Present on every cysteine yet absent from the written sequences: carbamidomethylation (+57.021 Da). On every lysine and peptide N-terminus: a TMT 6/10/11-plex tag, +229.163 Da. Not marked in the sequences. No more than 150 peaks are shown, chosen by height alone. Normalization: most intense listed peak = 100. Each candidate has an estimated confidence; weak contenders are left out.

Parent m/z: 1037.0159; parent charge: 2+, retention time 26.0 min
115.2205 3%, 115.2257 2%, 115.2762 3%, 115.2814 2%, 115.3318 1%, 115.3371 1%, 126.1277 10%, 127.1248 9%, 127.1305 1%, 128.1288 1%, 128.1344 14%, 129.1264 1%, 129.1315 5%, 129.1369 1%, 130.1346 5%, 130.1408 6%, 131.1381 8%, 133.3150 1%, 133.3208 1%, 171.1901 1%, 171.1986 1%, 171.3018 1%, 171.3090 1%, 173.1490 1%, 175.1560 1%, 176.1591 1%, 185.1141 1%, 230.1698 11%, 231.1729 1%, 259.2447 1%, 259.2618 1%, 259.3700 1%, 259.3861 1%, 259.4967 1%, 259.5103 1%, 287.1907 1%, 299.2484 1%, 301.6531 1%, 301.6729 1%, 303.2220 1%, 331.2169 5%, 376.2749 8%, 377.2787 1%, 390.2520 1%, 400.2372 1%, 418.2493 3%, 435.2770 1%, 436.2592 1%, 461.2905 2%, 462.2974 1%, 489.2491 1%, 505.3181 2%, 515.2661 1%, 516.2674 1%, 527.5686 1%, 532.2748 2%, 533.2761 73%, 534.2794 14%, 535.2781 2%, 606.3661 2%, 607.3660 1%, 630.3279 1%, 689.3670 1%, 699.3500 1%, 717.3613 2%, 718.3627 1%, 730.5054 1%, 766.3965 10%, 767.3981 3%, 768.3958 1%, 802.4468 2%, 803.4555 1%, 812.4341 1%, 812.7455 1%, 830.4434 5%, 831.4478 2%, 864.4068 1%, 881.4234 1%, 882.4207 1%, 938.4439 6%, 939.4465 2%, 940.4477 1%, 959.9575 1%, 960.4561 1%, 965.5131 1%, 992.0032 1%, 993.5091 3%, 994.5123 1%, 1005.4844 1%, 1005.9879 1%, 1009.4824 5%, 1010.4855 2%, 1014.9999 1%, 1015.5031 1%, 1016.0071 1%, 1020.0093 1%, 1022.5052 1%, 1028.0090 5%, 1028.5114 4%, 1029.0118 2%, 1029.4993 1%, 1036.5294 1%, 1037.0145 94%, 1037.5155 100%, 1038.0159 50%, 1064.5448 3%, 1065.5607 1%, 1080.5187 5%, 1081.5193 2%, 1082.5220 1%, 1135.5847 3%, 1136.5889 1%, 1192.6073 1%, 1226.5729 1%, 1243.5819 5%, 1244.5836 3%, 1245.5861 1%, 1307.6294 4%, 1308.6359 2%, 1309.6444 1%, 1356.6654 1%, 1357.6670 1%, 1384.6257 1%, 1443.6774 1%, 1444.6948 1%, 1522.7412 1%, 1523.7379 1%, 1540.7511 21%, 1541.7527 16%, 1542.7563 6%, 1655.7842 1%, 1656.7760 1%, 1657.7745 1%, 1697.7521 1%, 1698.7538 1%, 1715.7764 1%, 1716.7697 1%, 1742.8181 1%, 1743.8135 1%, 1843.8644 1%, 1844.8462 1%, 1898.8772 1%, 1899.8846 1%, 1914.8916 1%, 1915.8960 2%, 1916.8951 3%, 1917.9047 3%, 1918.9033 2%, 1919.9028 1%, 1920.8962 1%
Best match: TSDPSIYAAGDCTEK [0.99]
Precursor mass error: +1.7 ppm; Share of listed intensity explained: 91%; Cleavages seen: 14 of 14; Neutral mass: 2072.017 Da
Matched peaks:
- 376.2749: y1
- 505.3181: y2
- 606.3661: y3
- 766.3965: y4
- 881.4234: y5
- 938.4439: y6
- 1009.4824: y7
- 1080.5187: y8
- 1243.5819: y9
- 1356.6654: y10
- 1540.7511: y12
- 1655.7842: y13
- 1742.8181: y14
- 331.2169: b1
- 418.2493: b2
- 533.2761: b3
- 630.3279: b4
- 717.3613: b5
- 830.4434: b6
- 993.5091: b7
- 1064.5448: b8
- 1135.5847: b9
- 1192.6073: b10
- 1307.6294: b11
- 1697.7521: b14
- 1522.7412: y12-H2O
- 400.2372: b2-H2O
- 515.2661: b3-H2O
- 699.3500: b5-H2O
- 812.4341: b6-H2O
- 303.2220: a1
- 390.2520: a2
- 689.3670: a5
- 802.4468: a6
- 965.5131: a7
- 1028.0090: p-H2O²⁺
- 1037.0145: p²⁺
- 532.2748: internal PSIYA
- 230.1698: tag ion
- 126.1277: tag reporter
- 127.1248: tag reporter
- 127.1305: tag reporter
- 128.1288: tag reporter
- 128.1344: tag reporter
- 129.1264: tag reporter
- 129.1315: tag reporter
- 129.1369: tag reporter
- 130.1346: tag reporter
- 130.1408: tag reporter
- 131.1381: tag reporter
- 231.1729: tag ion+i
- 377.2787: y1+i
- 516.2674: b3-H2O+i
- 534.2794: b3+i
- 535.2781: b3+2i
- 607.3660: y3+i
- 718.3627: b5+i
- 767.3981: y4+i
- 768.3958: y4+2i
- 803.4555: a6+i
- 831.4478: b6+i
- 882.4207: y5+i
- 939.4465: y6+i
- 940.4477: y6+2i
- 994.5123: b7+i
- 1010.4855: y7+i
- 1028.5114: p-H2O²⁺+i
- 1029.0118: p-H2O²⁺+2i
- 1037.5155: p²⁺+i
- 1038.0159: p²⁺+2i
- 1081.5193: y8+i
- 1082.5220: y8+2i
- 1136.5889: b9+i
- 1244.5836: y9+i
- 1245.5861: y9+2i
- 1308.6359: b11+i
- 1309.6444: b11+2i
- 1357.6670: y10+i
- 1523.7379: y12-H2O+i
- 1541.7527: y12+i
- 1542.7563: y12+2i
- 1656.7760: y13+i
- 1657.7745: y13+2i
- 1698.7538: b14+i
- 1743.8135: y14+i

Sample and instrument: The sample originates from Oceanidesulfovibrio marinus. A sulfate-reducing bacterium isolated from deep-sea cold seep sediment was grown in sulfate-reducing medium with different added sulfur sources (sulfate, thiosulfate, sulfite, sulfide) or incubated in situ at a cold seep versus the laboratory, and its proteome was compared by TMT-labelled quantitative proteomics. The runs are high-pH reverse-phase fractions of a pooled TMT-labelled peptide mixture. Recorded for this sample: run type: fraction series; strain: CS1; material: cells. For digestion, trypsin was used. Mass spectrometer Q Exactive Plus, fragmentation HCD.